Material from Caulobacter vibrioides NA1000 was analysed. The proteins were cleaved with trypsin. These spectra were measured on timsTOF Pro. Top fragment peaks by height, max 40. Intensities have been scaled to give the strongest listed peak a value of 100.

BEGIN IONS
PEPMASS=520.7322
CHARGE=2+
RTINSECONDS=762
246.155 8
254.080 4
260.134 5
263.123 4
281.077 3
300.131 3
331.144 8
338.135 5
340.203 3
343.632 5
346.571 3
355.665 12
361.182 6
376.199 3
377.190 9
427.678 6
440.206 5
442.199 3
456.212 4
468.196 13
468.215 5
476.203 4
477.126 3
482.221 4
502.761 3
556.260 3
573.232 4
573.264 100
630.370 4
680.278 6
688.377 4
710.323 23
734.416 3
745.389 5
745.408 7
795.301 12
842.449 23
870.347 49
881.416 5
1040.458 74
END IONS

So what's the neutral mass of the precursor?
Subtract 1.00728 from the m/z and multiply the result by 2: 1039.450 Da.

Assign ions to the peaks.
246.155: y2, 361.182: y3, 476.203: y4, 573.264: y5, 710.323: y6, 355.665: y6^2, 870.347: y7, 331.144: b3, 468.196: b4, 680.278: b6, 795.301: b7, 440.206: a4, 1040.458: precursor

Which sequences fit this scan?
  GIC[Carbamidomethyl]HPDDAR, very high